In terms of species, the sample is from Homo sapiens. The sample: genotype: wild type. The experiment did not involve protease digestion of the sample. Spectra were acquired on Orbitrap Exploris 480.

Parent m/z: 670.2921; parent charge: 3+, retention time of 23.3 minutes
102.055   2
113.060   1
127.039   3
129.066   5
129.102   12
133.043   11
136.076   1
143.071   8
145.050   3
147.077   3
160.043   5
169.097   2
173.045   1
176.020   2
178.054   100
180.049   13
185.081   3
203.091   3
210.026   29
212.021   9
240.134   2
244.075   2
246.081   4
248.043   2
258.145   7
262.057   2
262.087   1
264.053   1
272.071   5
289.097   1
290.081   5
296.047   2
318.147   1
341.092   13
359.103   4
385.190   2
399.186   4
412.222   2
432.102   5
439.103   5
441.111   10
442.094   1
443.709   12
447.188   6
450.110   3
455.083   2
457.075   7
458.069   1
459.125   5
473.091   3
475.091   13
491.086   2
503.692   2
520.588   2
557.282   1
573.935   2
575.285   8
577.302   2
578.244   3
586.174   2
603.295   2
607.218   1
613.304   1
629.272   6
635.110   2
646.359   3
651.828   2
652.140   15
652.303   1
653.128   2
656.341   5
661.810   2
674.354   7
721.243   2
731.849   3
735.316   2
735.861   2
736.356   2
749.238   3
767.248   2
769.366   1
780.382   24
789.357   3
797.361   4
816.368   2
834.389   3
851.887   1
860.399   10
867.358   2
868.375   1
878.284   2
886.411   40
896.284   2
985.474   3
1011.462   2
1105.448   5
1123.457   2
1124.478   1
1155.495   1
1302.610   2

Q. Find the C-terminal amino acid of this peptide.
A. Residue: alanine (A).

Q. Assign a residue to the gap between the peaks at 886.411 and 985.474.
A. The spacing comes out at 99.063. That corresponds to valine (V), residue mass 99.068.

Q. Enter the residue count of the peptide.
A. 18 residues.

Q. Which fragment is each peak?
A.
| m/z | ion |
|---|---|
| 258.145 | y3 +PAA |
| 603.295 | y6 +KGC(cam) |
| 789.357 | y8 +GE |
| 886.411 | y9 +P |
| 443.709 | y9^2 |
| 985.474 | y10 +V |
| 731.849 | y14^2 |
| 780.382 | y15^2 +P |
| 520.588 | y15^3 |
| 860.399 | y16^2 +C(cam) |
| 573.935 | y16^3 |
| 290.081 | b2 +EC(cam) |
| 450.110 | b3 +C(cam) |
| 767.248 | b6 +PGY |
| 896.284 | b7 +E |
| 1123.457 | b9 +KV |
| 240.134 | y3-H2O |
| 613.304 | y12-NH3^2 |
| 851.887 | y16-NH3^2 |
| 272.071 | b2-H2O |
| 432.102 | b3-H2O |
| 586.174 | b5-H2O |
| 749.238 | b6-H2O |
| 878.284 | b7-H2O |
| 503.692 | b8-H2O^2 |
| 1105.448 | b9-H2O |
| 867.358 | b15-H2O^2 |
| 102.055 | a1 |
| 262.087 | a2 |
| 318.147 | PGY internal |
| 412.222 | PGEK internal |
| 447.188 | PGYE internal |
| 575.285 | PGYEK internal |
| 629.272 | PGEKGC(cam) internal |
| 674.354 | PGYEKV internal |
| 133.043 | imm C(cam) |
| 136.076 | imm Y |

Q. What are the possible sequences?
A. EC(cam)C(cam)PGYEKVPGEKGC(cam)PAA (very strong)